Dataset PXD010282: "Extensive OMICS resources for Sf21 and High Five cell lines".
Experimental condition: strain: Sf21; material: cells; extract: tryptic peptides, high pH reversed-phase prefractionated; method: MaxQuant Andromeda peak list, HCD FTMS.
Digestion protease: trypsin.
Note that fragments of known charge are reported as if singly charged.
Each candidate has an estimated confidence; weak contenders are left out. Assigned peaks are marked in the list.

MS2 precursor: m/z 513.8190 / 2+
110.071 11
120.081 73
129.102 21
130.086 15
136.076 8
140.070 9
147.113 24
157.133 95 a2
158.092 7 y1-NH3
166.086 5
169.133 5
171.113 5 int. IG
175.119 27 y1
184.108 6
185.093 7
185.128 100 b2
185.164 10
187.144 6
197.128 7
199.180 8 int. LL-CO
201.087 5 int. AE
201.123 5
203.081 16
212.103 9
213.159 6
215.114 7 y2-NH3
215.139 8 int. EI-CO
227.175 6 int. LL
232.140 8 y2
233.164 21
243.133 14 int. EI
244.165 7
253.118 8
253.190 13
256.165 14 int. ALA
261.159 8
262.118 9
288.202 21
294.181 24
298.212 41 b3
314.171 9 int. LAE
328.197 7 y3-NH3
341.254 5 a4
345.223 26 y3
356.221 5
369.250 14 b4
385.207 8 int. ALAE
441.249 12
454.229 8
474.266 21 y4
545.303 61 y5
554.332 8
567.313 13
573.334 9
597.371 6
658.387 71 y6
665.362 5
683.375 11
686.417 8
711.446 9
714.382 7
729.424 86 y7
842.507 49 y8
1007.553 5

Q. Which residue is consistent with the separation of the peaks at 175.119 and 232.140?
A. For a gap of 57.021, the match is glycine (G), with residue mass 57.021.

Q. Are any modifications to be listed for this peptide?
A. None to report.

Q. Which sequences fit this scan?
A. ALLALAEIGR, very high